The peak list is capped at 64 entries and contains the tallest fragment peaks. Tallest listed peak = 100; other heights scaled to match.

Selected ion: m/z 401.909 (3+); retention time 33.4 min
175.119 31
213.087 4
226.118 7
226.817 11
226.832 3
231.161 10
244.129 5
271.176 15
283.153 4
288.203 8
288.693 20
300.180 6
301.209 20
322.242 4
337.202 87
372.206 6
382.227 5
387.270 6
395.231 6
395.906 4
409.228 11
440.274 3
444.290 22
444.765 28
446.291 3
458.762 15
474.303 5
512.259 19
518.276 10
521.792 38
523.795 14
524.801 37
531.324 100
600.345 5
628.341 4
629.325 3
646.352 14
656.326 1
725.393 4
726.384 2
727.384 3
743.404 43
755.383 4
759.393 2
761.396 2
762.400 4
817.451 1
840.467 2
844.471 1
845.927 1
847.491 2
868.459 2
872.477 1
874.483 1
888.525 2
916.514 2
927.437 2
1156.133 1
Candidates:
- [+304.2071]-RPDGSVIR (very high, 99%)
Mods: a TMTpro tag on the N-terminus; Formula: C45[13C]7H91N15[15N]2O15; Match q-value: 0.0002; Neutral mass: 1202.705 Da; Stretches of unproven order: none
Peak identities:
175.119 → y1
288.203 → y2
387.270 → y3
474.303 → y4
531.324 → y5
646.352 → y6
743.404 → y7
372.206 → y7²⁺
231.161 → b1²⁺
337.202 → b3²⁺
817.451 → b5
409.228 → b5²⁺
916.514 → b6
458.762 → b6²⁺
271.176 → y2-NH3
628.341 → y6-H2O
629.325 → y6-NH3
725.393 → y7-H2O
726.384 → y7-NH3
888.525 → a6
395.906 → p-H2O³⁺
213.087 → int. PD
226.118 → int. GSV-H2O
244.129 → int. GSV

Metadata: Enzyme used for proteolysis: trypsin. Data acquired on Orbitrap Fusion Lumos.